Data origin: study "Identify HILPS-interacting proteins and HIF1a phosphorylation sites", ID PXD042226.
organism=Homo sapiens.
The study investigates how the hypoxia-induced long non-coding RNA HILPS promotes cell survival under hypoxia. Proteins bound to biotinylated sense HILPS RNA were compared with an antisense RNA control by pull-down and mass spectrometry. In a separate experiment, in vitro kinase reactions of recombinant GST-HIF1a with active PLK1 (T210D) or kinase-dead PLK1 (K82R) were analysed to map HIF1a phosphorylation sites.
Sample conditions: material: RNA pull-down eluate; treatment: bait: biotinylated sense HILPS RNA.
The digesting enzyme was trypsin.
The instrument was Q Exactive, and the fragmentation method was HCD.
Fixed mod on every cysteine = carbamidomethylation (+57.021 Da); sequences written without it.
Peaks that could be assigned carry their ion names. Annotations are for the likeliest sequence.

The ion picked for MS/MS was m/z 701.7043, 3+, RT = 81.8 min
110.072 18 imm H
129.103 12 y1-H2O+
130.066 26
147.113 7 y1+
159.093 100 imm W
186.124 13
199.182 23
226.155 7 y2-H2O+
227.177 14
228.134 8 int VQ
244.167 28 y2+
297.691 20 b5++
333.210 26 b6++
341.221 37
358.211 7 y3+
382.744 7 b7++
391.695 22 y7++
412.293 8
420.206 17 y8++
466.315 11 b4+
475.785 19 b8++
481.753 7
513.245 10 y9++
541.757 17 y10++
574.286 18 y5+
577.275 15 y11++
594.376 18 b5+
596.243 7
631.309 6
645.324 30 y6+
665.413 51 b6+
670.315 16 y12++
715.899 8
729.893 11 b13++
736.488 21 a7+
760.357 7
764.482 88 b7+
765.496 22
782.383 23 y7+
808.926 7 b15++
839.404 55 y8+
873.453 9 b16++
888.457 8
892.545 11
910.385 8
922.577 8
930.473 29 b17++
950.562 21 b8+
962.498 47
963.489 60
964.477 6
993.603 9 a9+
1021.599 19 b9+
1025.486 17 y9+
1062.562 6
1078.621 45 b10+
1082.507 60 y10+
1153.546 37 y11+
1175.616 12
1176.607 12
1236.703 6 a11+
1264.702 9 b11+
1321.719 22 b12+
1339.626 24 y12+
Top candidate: RIPVQAVWAGWGHASENPK
Estimated confidence: 99%
PTMs: none
Precursor mass error: +4.8 ppm
Matched intensity: 74%
Backbone bonds with an ion: 15 of 18
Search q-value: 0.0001
Measured neutral mass: 2102.091 Da